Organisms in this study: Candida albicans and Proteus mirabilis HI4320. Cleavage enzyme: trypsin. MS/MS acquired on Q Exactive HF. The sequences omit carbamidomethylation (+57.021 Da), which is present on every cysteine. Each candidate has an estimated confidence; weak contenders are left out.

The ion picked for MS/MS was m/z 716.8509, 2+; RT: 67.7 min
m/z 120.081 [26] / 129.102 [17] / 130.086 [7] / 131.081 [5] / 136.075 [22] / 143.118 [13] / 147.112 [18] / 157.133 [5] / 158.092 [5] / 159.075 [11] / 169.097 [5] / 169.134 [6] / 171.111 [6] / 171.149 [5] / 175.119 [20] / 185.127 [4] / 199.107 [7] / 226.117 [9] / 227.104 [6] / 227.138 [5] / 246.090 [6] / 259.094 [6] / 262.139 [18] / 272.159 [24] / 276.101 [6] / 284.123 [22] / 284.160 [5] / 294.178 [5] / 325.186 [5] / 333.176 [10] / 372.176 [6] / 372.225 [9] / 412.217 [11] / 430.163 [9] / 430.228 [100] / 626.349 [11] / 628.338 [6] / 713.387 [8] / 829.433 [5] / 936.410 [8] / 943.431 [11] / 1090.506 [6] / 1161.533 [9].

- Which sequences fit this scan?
  TGIAFDDSPVPADK
Confidence in the match: very strong
Close rivals: none found

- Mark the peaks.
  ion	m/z
y4+	430.228
imm(F)	120.081
b3+	272.159
int. PAD	284.123
y1+	147.112
y2+	262.139
y1-H2O+	129.102
int. GI-CO	143.118
y6+	626.349
b2+	159.075
y4-H2O+	412.217
y9+	943.431
y3+	333.176
y11+	1161.533
y1-NH3+	130.086
int. GI	171.111
y10+	1090.506
int. PA	169.097
int. PVP	294.178
int. IA-CO	157.133
b4-H2O+	325.186
int. SPV	284.160
a2+	131.081
int. IA	185.127

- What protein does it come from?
  Long-chain fatty acid transport protein (fadL, B4EZH7, Proteus mirabilis), residues 367 to 380.

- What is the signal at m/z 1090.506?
  The identity of the m/z 1090.506 peak is y10+: the last 10 residues (FDDSPVPADK), charge 1+.

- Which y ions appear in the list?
  y1, y2, y3, y4, y6, y9, y10 and y11.

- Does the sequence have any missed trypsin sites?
  It has none.